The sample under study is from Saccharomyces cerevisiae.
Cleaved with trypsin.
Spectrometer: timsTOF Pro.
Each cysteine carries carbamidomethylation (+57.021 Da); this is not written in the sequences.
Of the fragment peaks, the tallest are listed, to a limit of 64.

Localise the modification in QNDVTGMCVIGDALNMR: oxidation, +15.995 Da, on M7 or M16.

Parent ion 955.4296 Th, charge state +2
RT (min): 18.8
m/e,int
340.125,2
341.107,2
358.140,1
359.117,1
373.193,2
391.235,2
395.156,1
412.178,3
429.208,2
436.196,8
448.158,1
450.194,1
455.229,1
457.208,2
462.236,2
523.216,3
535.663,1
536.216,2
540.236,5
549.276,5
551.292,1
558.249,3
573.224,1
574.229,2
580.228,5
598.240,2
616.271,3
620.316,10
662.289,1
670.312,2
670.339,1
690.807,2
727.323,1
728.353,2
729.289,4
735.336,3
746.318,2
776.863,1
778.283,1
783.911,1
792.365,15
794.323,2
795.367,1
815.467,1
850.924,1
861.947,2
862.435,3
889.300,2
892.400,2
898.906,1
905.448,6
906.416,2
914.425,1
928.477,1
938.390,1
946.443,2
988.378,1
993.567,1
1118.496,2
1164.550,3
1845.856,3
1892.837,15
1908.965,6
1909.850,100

The modification is assigned to M16: QNDVTGMCVIGDALNM[+15.9949]R. A modification at M16 accounts for y3 at 436.196, y5 at 620.316 and y7 at 792.365, whereas one at M7 does not.

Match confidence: 0.99
Fragment matches: y3 (436.196); y4 (549.276); y5 (620.316); y6 (735.336); y7 (792.365); y8 (905.448); y10 (1164.550); y13++ (727.323); y14++ (776.863); b3 (358.140); b4 (457.208); b5 (558.249); b7 (746.318); b10 (1118.496); b3-H2O (340.125); b3-NH3 (341.107); b5-H2O (540.236); b6-NH3 (598.240); b7-NH3 (729.289); b9-NH3 (988.378); a4 (429.208); precursor (1909.850)